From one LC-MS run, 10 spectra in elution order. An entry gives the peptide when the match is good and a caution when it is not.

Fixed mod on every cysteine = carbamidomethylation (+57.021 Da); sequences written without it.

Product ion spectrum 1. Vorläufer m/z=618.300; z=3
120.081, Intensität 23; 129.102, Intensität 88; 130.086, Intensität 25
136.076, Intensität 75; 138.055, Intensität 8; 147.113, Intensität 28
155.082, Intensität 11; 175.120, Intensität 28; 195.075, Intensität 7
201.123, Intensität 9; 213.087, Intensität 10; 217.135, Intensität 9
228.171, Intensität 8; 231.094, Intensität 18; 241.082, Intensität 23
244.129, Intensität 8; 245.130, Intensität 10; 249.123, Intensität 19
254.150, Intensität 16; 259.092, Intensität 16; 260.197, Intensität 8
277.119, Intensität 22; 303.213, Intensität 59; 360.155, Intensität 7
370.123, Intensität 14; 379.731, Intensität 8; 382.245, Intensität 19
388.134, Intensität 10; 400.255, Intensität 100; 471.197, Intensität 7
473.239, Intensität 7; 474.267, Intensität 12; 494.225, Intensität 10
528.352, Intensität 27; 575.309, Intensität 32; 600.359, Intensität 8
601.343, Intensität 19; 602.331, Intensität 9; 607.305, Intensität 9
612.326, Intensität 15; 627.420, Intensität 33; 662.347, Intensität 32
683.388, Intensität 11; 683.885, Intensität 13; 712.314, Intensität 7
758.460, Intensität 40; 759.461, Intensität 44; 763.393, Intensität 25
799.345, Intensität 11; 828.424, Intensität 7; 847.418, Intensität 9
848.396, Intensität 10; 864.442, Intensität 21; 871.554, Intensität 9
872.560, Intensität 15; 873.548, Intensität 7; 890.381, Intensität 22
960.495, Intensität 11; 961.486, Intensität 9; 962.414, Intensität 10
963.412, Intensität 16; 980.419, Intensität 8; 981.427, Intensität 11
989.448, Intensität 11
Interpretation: AM(+15.99)TVHGGYGVTTSTGLER
Probability correct: 0.90
PTMs: oxidation on M2
Matched intensity: 23%
Annotated peaks: 136.076 (imm(Y)), 575.309 (y5), 662.347 (y6), 175.120 (y1), 763.393 (y7), 890.381 (b9), 864.442 (y8), 474.267 (y4), 989.448 (b10), 155.082 (b2-CH4SO), 847.418 (y8-NH3)

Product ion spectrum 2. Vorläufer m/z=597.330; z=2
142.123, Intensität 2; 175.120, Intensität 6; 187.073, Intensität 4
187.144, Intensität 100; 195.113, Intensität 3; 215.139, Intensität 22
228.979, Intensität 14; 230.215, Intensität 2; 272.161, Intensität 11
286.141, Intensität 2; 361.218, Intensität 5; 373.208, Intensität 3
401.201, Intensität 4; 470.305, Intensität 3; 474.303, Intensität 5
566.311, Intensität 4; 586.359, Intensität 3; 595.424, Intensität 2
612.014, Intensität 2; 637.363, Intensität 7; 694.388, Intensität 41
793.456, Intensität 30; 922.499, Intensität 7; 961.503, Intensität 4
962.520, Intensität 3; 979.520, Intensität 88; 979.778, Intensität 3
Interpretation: TLGEVGYLSVR
Probability correct: 0.99
PTMs: none
Matched intensity: 89%
Annotated peaks: 187.144 (a2), 979.520 (y9), 694.388 (y6), 793.456 (y7), 215.139 (b2), 272.161 (b3), 637.363 (y5), 922.499 (y8), 175.120 (y1), 361.218 (y3), 474.303 (y4), 401.201 (b4), 961.503 (y9-H2O), 187.073 (internal GE), 373.208 (a4), 286.141 (internal GEV)

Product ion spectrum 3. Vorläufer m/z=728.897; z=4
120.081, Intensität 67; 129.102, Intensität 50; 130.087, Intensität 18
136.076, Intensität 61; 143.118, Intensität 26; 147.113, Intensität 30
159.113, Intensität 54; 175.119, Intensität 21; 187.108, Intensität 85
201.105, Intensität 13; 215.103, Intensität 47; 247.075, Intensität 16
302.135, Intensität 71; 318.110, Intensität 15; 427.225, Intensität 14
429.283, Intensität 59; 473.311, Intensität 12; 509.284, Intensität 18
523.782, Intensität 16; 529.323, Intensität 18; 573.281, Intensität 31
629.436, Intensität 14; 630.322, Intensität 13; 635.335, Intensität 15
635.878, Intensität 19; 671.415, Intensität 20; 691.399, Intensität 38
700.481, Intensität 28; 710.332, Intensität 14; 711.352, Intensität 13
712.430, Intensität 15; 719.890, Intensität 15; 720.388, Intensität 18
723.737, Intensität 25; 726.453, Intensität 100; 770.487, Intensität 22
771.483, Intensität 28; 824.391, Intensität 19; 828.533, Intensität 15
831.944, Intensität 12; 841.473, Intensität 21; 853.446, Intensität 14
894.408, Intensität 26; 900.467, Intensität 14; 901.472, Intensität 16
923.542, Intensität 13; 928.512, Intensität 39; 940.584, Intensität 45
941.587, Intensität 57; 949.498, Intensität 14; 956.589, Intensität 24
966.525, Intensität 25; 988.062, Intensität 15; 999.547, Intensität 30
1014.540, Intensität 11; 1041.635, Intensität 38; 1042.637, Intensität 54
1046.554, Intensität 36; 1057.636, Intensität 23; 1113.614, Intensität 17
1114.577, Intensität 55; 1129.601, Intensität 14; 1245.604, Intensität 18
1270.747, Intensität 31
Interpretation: KGGTIEDSILVHGLVLDKEVVHPGM(+15.99)PR
Probability correct: 0.90
PTMs: oxidation on M25
Matched intensity: 8%
Annotated peaks: 573.281 (y5), 175.119 (y1), 509.284 (y5-CH4SO), 1113.614 (b11), 901.472 (b9), 710.332 (y6), 900.467 (y16^2), 831.944 (y15^2), 1014.540 (b10)

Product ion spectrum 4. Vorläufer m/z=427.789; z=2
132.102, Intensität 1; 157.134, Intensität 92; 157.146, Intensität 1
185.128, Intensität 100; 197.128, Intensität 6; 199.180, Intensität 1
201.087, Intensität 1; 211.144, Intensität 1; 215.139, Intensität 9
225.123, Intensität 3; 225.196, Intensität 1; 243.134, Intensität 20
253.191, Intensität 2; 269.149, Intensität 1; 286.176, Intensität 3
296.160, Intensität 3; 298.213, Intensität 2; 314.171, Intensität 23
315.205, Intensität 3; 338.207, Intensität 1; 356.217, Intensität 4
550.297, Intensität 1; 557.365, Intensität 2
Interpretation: LAIPSILK
Probability correct: 0.35
Alternative assignments: LALPSLIK [0.35]
The I/L forms fit the peaks equally well.
Annotated peaks for the first candidate: 185.128 (b2), 157.134 (a2), 298.213 (b3), 557.365 (y5), 211.144 (internal IP)

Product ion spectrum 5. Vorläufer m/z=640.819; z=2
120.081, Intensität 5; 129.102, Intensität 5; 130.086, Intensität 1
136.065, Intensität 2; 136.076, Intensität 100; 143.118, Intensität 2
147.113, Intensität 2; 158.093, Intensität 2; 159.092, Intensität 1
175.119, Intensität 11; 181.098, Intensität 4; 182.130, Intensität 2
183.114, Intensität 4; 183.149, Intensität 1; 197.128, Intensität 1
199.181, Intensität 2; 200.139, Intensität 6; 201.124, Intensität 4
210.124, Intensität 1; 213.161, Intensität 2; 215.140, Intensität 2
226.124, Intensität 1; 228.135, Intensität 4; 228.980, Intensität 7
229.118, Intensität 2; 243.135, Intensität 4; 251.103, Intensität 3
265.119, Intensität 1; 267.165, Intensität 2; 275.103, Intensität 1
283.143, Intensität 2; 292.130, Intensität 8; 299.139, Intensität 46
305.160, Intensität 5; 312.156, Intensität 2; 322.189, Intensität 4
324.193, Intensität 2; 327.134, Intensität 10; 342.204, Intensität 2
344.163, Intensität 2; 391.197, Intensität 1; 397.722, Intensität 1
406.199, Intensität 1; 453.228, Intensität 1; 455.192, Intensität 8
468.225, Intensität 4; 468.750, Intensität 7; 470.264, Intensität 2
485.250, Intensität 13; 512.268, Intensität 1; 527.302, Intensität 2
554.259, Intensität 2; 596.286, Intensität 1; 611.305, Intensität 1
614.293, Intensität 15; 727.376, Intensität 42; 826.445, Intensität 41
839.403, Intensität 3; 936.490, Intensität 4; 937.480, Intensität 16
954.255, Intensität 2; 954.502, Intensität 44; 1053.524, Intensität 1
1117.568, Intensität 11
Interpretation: YYQVLEYFR
Probability correct: 0.99
PTMs: none
Matched intensity: 86%
Annotated peaks: 136.076 (imm(Y)), 299.139 (a2), 954.502 (y7), 727.376 (y5), 826.445 (y6), 937.480 (y7-NH3), 614.293 (y4), 485.250 (y3), 175.119 (y1), 1117.568 (y8), 327.134 (b2), 292.130 (internal YQ), 455.192 (b3), 468.750 (y7-H2O^2), 200.139 (internal QV-CO), 120.081 (imm(F)), 305.160 (y2-NH3), 468.225 (y3-NH3), 243.135 (internal LE), 322.189 (y2), 936.490 (y7-H2O), 228.135 (internal QV), 324.193 (internal VLE-H2O), 158.093 (y1-NH3), 342.204 (internal VLE), 213.161 (internal VL), 215.140 (internal LE-CO), 554.259 (b4), 470.264 (internal QVLE), 596.286 (y4-H2O), 406.199 (internal LEY), 391.197 (internal YQV)

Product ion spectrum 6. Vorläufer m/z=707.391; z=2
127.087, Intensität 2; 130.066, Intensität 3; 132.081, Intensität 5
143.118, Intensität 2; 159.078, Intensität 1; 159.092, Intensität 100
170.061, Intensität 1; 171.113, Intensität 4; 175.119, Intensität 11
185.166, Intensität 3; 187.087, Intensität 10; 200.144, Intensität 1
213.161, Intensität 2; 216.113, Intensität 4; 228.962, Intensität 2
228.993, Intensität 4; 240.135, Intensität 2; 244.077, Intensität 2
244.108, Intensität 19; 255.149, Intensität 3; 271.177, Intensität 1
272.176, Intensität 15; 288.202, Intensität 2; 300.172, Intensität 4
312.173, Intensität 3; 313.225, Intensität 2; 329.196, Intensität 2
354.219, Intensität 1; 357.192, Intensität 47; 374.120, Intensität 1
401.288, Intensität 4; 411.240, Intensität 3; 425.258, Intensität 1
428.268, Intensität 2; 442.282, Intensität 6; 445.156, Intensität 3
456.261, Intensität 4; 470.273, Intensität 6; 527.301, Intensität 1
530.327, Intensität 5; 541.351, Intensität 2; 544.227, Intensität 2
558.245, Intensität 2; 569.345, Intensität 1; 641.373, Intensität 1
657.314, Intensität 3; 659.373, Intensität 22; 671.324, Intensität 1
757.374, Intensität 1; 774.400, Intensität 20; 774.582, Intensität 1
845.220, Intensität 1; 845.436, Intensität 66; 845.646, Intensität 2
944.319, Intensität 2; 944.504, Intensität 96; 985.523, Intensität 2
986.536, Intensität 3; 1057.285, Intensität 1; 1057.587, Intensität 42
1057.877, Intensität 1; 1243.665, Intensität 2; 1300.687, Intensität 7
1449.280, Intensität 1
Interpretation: LGWIVADEEIIR
Probability correct: 0.99
PTMs: none
Matched intensity: 88%
Annotated peaks: 159.092 (imm(W)), 944.504 (y8), 845.436 (y7), 357.192 (b3), 1057.587 (y9), 659.373 (y5), 774.400 (y6), 244.108 (internal GW), 272.176 (internal WI-CO), 175.119 (y1), 1300.687 (y11), 442.282 (a4), 470.273 (b4), 530.327 (y4), 401.288 (y3), 171.113 (b2), 216.113 (internal GW-CO), 300.172 (internal WI), 456.261 (internal GWIV), 185.166 (internal IV-CO), 445.156 (internal ADEE), 541.351 (a5), 1243.665 (y10), 288.202 (y2), 329.196 (a3), 213.161 (internal IV), 143.118 (a2), 271.177 (y2-NH3), 757.374 (y6-NH3), 569.345 (b5), 374.120 (internal DEE)

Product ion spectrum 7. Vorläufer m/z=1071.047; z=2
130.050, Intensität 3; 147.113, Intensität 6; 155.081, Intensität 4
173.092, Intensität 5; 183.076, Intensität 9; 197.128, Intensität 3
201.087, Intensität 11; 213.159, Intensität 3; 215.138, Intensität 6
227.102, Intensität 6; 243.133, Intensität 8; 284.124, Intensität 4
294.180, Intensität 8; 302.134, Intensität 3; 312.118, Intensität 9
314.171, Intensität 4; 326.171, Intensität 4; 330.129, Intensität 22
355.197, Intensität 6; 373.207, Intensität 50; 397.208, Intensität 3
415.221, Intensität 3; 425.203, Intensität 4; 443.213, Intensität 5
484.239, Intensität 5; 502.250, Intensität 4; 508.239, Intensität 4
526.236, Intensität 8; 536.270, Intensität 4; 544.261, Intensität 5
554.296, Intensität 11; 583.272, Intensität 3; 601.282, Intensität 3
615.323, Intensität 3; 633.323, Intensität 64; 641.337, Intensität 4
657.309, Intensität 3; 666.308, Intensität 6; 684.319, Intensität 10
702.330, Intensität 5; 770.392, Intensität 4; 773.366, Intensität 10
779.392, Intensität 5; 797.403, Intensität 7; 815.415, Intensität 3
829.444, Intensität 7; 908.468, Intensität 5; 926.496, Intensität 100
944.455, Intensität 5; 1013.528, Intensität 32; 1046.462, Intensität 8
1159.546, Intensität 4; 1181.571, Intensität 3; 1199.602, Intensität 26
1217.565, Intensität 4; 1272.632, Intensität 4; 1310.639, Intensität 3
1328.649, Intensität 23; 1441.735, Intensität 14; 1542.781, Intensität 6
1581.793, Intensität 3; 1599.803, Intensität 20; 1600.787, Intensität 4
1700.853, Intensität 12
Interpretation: LVLEADEVLIGTDPDVEGEK
Probability correct: 0.90
PTMs: none
Matched intensity: 7%
Annotated peaks: 773.366 (y7), 1046.462 (y10), 147.113 (y1), 544.261 (y5-NH3), 1159.546 (y11), 770.392 (b7), 1272.632 (y12), 213.159 (b2)

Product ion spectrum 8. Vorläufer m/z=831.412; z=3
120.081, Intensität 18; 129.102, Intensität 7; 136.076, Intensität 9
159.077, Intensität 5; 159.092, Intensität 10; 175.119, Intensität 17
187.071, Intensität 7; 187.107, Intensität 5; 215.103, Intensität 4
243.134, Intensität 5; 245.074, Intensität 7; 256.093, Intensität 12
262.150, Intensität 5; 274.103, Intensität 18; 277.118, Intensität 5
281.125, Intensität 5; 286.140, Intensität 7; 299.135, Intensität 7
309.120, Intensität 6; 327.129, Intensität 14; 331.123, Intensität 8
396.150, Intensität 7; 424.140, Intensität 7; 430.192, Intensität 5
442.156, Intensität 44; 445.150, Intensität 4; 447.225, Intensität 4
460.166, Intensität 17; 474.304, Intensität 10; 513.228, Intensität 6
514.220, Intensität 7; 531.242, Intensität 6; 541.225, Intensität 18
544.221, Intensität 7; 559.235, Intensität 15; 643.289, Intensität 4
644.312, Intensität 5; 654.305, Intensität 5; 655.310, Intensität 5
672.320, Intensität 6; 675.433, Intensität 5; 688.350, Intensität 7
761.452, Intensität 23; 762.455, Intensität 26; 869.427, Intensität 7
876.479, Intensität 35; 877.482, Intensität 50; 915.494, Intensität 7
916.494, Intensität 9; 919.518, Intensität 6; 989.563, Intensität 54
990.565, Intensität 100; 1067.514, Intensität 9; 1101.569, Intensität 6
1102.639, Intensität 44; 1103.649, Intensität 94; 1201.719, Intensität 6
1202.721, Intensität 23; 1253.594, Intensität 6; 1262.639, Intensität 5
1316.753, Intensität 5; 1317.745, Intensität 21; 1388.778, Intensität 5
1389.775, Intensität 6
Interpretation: ADEEVVIPAGDTGM(+15.99)TAGPILSTFGK
Probability correct: 0.90
PTMs: oxidation on M14
Matched intensity: 18%
Annotated peaks: 990.565 (y10), 120.081 (imm(F)), 129.102 (y1-H2O), 544.221 (b5), 187.071 (b2), 919.518 (y9), 187.107 (y2-NH3), 159.077 (a2), 643.289 (b6), 445.150 (b4)

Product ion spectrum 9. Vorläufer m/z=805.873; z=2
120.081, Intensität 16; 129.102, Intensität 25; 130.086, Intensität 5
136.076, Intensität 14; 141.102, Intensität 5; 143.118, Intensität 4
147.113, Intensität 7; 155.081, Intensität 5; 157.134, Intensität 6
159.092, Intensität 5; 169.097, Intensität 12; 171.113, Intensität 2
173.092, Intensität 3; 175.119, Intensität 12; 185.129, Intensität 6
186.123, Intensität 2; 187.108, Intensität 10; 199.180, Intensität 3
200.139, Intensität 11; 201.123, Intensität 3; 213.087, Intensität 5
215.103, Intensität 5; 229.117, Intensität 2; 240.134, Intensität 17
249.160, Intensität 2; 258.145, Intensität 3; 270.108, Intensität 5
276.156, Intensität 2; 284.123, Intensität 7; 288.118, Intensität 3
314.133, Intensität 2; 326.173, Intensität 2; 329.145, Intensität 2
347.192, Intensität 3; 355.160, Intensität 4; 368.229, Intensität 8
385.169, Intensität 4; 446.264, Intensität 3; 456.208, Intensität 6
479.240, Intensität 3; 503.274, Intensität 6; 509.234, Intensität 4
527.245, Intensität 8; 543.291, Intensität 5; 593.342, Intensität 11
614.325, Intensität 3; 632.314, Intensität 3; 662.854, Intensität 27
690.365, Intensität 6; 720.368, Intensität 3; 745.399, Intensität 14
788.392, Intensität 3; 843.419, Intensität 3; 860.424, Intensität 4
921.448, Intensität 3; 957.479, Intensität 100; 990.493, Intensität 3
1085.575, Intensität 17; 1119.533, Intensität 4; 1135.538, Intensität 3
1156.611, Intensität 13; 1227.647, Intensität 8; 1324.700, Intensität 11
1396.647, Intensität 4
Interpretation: DVNYEFSFSDFLK
Probability correct: 0.90
PTMs: none
Matched intensity: 19%
Annotated peaks: 129.102 (y1-H2O), 120.081 (imm(F)), 136.076 (imm(Y)), 187.108 (a2), 147.113 (y1), 215.103 (b2), 130.086 (y1-NH3), 1119.533 (y9), 1396.647 (y11), 990.493 (y8), 843.419 (y7), 329.145 (b3)

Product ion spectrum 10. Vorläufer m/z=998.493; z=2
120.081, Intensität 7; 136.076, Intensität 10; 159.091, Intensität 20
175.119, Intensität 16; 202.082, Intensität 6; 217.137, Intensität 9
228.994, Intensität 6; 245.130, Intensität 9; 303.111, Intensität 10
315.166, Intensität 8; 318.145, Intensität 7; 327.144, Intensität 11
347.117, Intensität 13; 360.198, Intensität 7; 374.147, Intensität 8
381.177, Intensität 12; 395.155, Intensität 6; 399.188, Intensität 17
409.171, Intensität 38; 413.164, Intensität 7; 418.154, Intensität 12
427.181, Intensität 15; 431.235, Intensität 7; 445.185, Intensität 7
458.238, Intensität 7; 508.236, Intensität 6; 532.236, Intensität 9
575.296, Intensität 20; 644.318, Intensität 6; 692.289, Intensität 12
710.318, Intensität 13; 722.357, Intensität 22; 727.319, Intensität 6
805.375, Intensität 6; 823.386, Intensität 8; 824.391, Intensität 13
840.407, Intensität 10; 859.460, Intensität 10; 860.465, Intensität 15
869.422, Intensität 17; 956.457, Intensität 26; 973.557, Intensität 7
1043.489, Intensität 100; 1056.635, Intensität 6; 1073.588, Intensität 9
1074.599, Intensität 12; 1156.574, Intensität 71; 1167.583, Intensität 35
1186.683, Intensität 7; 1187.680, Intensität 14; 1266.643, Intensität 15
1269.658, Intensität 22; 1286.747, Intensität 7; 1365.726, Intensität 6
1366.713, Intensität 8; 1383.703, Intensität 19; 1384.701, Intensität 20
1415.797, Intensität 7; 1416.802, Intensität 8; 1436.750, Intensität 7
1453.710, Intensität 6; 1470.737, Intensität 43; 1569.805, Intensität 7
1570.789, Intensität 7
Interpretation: WCAAAAVVPFVNWFTEK
Probability correct: 0.90
PTMs: only the fixed ones
Matched intensity: 16%
Annotated peaks: 1167.583 (y9), 159.091 (imm(W)), 575.296 (y9-H2O^2), 1266.643 (y10), 824.391 (y6), 347.117 (b2), 418.154 (b3), 1436.750 (y12), 120.081 (imm(F)), 1365.726 (y11)

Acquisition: Recorded for this sample: organism: Metallosphaera javensis; material: whole cells; treatment: none (host monoculture). Cleaved with trypsin. Mass spectrometer Orbitrap Exploris 480, fragmentation HCD.